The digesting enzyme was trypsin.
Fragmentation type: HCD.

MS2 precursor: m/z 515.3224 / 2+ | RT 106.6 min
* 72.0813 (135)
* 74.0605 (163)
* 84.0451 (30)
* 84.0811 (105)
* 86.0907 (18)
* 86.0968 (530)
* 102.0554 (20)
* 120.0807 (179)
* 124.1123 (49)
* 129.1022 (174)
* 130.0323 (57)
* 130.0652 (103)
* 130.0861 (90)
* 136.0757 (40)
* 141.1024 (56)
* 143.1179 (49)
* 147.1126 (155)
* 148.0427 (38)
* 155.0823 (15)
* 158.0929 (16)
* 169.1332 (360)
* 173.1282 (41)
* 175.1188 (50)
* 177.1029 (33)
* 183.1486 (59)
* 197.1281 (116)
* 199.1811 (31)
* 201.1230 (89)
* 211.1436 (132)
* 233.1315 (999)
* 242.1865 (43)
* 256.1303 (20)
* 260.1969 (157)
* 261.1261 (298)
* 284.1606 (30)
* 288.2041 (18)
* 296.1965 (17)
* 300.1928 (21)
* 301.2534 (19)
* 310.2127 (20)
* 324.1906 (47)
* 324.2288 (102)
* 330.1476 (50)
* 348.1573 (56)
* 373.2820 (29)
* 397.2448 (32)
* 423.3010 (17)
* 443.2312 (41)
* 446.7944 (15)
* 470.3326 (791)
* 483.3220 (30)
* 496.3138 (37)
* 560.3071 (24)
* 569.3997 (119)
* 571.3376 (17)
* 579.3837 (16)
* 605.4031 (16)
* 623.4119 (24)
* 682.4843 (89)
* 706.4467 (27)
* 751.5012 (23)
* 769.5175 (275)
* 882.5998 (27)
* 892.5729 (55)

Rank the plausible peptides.
M[Oxidation]LSIVPLLK (confident)

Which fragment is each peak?
| m/z | ion |
|---|---|
| 72.08 | V immonium |
| 84.08 | K-17 immonium |
| 86.10 | L/I immonium |
| 129.10 | y1-18 |
| 130.09 | y1-17 |
| 147.11 | y1 |
| 173.13 | LS-28 internal |
| 183.15 | PL-28 internal |
| 197.13 | b2-64 |
| 201.12 | LS internal |
| 211.14 | PL internal |
| 233.13 | a2 |
| 242.19 | y2-18 |
| 260.20 | y2 |
| 261.13 | b2 |
| 284.16 | b3-64 |
| 300.19 | SIV internal |
| 310.21 | IVP internal |
| 324.23 | PLL internal |
| 330.15 | b3-18 |
| 348.16 | b3 |
| 373.28 | y3 |
| 397.24 | b4-64 |
| 443.23 | b4-18 |
| 470.33 | y4 |
| 483.32 | precursor-64(2+) |
| 496.31 | b5-64 |
| 560.31 | b5 |
| 569.40 | y5 |
| 682.48 | y6 |
| 706.45 | b7-64 |
| 751.50 | y7-18 |
| 769.52 | y7 |
| 882.60 | y8 |